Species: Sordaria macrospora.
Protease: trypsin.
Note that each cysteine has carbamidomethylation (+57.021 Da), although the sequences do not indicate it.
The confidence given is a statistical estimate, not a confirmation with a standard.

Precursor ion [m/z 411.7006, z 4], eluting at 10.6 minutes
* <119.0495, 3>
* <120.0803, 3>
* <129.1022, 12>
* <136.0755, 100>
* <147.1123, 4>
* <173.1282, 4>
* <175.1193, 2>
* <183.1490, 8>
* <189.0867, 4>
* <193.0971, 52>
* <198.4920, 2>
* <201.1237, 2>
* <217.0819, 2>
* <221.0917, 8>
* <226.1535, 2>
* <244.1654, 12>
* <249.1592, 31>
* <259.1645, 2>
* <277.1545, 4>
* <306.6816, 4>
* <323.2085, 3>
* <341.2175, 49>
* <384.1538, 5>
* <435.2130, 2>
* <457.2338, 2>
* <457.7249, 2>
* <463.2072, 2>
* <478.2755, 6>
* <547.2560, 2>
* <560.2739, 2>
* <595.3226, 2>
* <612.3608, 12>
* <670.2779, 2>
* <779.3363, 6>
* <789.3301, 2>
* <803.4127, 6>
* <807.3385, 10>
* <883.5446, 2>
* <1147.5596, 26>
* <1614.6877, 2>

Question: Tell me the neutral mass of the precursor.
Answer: Multiplying (m/z − 1.00728) by 4 gives a neutral mass of 1642.773 Da.

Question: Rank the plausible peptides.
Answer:
1. GYYISEQTSHHPPK | 99%

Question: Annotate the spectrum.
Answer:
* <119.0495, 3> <n/a>
* <120.0803, 3> <n/a>
* <129.1022, 12> <y1-H2O+>
* <136.0755, 100> <imm. Y>
* <147.1123, 4> <y1+>
* <173.1282, 4> <IS-CO internal>
* <175.1193, 2> <n/a>
* <183.1490, 8> <n/a>
* <189.0867, 4> <TS internal>
* <193.0971, 52> <a2+>
* <198.4920, 2> <n/a>
* <201.1237, 2> <IS internal>
* <217.0819, 2> <SE internal>
* <221.0917, 8> <b2+>
* <226.1535, 2> <y2-H2O+>
* <244.1654, 12> <y2+>
* <249.1592, 31> <YI-CO internal>
* <259.1645, 2> <n/a>
* <277.1545, 4> <YI internal>
* <306.6816, 4> <n/a>
* <323.2085, 3> <y3-H2O+>
* <341.2175, 49> <y3+>
* <384.1538, 5> <b3+>
* <435.2130, 2> <n/a>
* <457.2338, 2> <y8-H2O++>
* <457.7249, 2> <y8-NH3++>
* <463.2072, 2> <TSHH internal>
* <478.2755, 6> <y4+>
* <547.2560, 2> <n/a>
* <560.2739, 2> <n/a>
* <595.3226, 2> <n/a>
* <612.3608, 12> <n/a>
* <670.2779, 2> <n/a>
* <779.3363, 6> <n/a>
* <789.3301, 2> <n/a>
* <803.4127, 6> <y7+>
* <807.3385, 10> <n/a>
* <883.5446, 2> <n/a>
* <1147.5596, 26> <n/a>
* <1614.6877, 2> <n/a>

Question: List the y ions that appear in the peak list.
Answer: y1, y2, y3, y4 and y7.